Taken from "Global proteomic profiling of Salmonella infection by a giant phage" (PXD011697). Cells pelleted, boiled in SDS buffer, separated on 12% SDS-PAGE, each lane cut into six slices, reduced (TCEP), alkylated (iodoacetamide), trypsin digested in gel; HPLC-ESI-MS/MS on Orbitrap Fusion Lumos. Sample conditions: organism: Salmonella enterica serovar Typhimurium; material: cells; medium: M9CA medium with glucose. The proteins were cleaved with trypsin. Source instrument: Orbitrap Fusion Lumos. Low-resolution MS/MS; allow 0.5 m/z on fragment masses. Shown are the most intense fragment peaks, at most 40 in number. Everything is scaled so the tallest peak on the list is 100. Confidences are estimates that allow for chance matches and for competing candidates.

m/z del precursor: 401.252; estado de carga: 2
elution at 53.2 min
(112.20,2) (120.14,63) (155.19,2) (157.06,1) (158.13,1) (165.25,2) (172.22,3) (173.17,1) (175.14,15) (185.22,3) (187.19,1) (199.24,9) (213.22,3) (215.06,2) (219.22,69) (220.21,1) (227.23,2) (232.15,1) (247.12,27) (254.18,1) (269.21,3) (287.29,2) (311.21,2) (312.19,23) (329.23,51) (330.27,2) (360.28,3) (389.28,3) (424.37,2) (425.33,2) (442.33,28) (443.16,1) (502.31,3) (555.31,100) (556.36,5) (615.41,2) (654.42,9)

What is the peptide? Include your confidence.
FVIIPGR, confident

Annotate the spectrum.
175.14 = y1; 219.22 = a2; 232.15 = y2; 247.12 = b2; 311.21 = y3-H2O; 312.19 = y3-NH3; 329.23 = y3; 360.28 = b3; 442.33 = y4; 443.16 = y4 isotope; 555.31 = y5; 556.36 = y5 isotope; 654.42 = y6

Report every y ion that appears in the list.
y1, y2, y3, y4, y5 and y6.

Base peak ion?
The ion observed at m/z 555.31 is y5. It represents the last 5 residues (IIPGR), charge 1+.